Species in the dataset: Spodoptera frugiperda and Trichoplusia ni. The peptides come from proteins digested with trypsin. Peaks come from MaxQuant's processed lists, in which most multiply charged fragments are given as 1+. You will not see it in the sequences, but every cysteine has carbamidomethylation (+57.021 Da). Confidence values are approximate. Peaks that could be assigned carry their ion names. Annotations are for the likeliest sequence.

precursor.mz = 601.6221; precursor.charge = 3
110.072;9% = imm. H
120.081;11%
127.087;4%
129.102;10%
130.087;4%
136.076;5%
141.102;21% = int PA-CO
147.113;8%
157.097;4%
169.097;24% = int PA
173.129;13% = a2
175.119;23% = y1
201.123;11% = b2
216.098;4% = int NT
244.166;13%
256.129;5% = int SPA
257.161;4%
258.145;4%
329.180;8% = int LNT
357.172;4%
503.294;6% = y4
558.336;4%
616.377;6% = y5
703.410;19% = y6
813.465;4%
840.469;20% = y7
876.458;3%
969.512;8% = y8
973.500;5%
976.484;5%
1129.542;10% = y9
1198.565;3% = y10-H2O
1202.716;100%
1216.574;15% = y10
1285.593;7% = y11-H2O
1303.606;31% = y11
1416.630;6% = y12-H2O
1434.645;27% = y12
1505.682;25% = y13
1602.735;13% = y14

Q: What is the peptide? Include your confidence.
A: ISPAMSSCEHSLNTLR (99%)

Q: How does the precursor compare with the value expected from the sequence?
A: Referenced to the computed m/z of 601.6223, the error is -0.4 ppm.